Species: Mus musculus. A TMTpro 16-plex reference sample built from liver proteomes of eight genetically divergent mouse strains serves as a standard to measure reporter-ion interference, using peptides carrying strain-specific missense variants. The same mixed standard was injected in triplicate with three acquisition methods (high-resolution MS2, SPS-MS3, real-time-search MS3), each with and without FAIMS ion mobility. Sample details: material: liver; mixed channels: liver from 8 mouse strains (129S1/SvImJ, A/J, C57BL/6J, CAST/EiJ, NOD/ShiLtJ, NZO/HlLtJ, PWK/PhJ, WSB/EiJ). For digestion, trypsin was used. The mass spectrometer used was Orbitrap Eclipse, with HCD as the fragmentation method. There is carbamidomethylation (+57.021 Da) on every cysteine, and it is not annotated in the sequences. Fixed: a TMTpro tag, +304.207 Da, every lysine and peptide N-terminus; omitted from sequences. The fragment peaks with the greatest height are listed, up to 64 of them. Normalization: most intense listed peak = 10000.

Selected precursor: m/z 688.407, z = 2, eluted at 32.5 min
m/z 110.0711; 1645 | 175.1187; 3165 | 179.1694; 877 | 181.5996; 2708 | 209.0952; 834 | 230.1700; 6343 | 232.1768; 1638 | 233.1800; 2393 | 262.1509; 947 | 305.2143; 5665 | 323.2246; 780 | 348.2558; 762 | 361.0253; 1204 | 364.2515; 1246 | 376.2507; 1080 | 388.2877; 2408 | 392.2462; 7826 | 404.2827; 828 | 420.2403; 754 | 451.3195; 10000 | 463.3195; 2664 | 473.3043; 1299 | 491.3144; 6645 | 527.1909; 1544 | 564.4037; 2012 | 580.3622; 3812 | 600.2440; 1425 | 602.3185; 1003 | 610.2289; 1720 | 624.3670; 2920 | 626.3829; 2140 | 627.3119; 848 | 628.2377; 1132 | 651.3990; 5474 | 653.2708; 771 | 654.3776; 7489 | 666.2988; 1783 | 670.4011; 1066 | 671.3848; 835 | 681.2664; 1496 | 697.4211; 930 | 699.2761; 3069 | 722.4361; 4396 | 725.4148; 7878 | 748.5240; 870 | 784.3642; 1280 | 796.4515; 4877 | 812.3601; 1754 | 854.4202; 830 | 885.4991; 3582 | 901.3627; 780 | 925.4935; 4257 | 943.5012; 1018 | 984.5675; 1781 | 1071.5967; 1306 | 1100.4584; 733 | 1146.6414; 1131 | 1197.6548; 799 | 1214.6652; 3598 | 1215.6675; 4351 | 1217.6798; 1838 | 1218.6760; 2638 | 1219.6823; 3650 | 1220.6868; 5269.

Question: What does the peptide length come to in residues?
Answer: Residue count: 7.

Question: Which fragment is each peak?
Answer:
- y1 +K, 451.3195
- y2 +E, 580.3622
- y3 +A, 651.3990
- y4 +A, 722.4361
- y5 +Y, 885.4991
- y6 +V, 984.5675
- b1 +S, 392.2462
- b2 +V, 491.3144
- b3 +Y, 654.3776
- b4 +A, 725.4148
- b5 +A, 796.4515
- b6 +E, 925.4935
- b2-H2O, 473.3043
- a1, 364.2515
- a2, 463.3195
- a3, 626.3829
- a4, 697.4211
- tag ion, 305.2143

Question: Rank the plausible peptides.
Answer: SVYAAEK - 99%